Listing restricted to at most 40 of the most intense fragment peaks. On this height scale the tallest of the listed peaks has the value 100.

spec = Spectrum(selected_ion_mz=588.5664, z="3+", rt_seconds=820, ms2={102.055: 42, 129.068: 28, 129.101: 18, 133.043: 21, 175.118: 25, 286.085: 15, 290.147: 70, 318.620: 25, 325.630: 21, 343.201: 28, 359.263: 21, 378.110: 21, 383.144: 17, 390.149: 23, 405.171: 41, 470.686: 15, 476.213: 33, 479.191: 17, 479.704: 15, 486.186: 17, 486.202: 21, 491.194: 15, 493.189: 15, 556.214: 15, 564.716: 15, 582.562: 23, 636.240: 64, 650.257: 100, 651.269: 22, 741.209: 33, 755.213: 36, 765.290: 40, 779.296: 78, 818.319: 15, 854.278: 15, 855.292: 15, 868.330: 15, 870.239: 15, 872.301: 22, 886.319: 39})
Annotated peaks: y6 at 779.296, y2 at 290.147, y5 at 636.240, a1 at 102.055, y3 at 405.171, b6-H2O at 741.209, y4 at 476.213, y5(2+) at 318.620, y1 at 175.118, y6(2+) at 390.149, parent-H2O(3+) at 582.562, b7 at 872.301, immonium C(cam) at 133.043, b7-H2O at 854.278, b8(2+) at 493.189, b9(2+) at 564.716
Hits:
1. EC(cam)C(cam)HGDLLE(me)C(cam)ADDR | 75%
2. E(me)C(cam)C(cam)HGDLLEC(cam)ADDR | 10%
3. anything else | 15%
Localization is not certain.
Precursor neutral mass: 1762.677 Da

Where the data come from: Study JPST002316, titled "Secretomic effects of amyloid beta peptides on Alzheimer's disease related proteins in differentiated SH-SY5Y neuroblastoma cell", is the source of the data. Species sampled: Homo sapiens. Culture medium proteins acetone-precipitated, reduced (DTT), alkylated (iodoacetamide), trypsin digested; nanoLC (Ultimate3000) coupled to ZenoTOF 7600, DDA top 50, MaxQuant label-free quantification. Experimental condition: strain: SH-SY5Y; material: culture medium (secretome); treatment: none; medium: DMEM with 10% FBS; method: nanoLC ZenoTOF 7600 DDA. Protease: trypsin. Acquired with HCD fragmentation.